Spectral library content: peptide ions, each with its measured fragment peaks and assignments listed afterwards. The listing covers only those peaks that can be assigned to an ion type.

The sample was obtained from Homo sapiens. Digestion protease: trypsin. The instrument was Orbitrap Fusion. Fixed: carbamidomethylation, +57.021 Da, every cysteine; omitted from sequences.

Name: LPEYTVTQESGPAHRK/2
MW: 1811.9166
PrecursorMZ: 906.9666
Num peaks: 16
183.150 15 a2
211.144 17 b2
227.103 21 int PE
340.188 18 b3
390.169 15 int PEY
608.366 19 y5
752.416 34 y7
801.896 16 y14++
850.427 47 y15++
881.468 27 y8
1009.520 24 y9
1110.567 100 y10
1209.635 44 y11
1310.676 48 y12
1473.750 34 y13
1602.781 25 y14
Assignment confidence: firm

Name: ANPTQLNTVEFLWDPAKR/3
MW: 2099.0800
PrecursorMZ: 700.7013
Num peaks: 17
120.081 29 F immonium
159.092 9 W immonium
169.061 7 b2-NH3
175.120 6 y1
186.088 13 b2
199.108 6 int PT
309.157 10 int PTQ-H2O
327.167 10 int PTQ
454.274 8 y4-NH3
471.305 100 y4
586.331 12 y5
772.411 35 y6
885.497 16 y7
1032.565 24 y8
1161.605 30 y9
1260.678 9 y10
1475.767 13 y12
Assignment confidence: firm

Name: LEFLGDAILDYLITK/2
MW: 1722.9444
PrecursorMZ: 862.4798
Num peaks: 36
120.081 28 F immonium
129.102 4 y1-H2O
136.076 4 Y immonium
147.113 5 y1
215.139 36 a2
227.176 3 int IL
230.150 4 y2-H2O
233.165 24 int FL-CO
243.134 100 b2
244.093 4 int GDA
248.161 18 y2
261.160 8 int FL
277.118 6 int EF
277.155 3 int YL
286.140 6 int LGD
300.156 4 int DAI
342.203 3 int ILD
357.177 9 int LGDA
361.245 15 y3
372.192 6 b3-H2O
390.203 35 b3
392.182 19 int LDY
413.241 4 int DAIL
433.208 6 int FLGD
474.329 12 y4
505.266 14 int ILDY
637.393 24 y5
752.419 21 y6
865.503 35 y7
978.588 19 y8
1049.624 21 y9
1164.651 15 y10
1203.670 3 y11-H2O
1221.672 77 y11
1334.756 23 y12
1481.821 12 y13
Assignment confidence: firm